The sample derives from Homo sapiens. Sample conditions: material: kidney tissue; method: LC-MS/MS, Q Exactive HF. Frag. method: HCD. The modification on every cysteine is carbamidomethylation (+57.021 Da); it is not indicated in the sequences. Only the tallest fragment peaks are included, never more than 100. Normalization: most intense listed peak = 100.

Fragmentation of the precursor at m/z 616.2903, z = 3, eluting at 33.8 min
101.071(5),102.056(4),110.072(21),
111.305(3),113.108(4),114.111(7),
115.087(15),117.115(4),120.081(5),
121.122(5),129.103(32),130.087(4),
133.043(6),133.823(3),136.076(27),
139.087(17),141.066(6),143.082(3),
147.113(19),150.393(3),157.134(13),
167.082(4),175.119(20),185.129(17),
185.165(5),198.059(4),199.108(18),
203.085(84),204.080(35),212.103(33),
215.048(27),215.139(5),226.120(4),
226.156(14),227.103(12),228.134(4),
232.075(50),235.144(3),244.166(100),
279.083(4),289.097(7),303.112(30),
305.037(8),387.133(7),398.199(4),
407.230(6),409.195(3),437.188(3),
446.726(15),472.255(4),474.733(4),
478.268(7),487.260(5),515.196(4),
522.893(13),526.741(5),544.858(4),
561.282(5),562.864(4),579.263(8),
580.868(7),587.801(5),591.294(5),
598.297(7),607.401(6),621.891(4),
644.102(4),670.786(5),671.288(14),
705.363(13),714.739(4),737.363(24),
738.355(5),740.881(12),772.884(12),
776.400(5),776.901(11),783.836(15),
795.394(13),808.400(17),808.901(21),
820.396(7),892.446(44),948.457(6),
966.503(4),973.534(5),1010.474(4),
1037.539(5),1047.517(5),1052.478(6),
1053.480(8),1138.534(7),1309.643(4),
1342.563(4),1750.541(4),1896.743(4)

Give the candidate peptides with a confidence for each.
ACAAGGQGHAM(+15.99)IVEAYPK [99%]

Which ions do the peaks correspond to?
y2	244.166
b2	232.075
a2	204.080
y1-H2O	129.103
b3	303.112
immonium Y	136.076
y14++	737.363
immonium H	110.072
y16++ 13C	808.901
y1	147.113
y16++	808.400
y2-H2O	226.156
y14-CH4SO++	705.363
y15-CH4SO++	740.881
y15++	772.884
y4	478.268
immonium C(cam)	133.043
y3	407.230
y16-CH4SO++	776.400
y10++	587.801
y9	1037.539
y9-CH4SO	973.534
immonium Q	101.071
y8	966.503
immonium E	102.056
y1-NH3	130.087

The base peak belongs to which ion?
The peak at m/z 244.166 is y2: the last 2 residues (PK), charge 1+.

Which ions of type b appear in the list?
b2 and b3.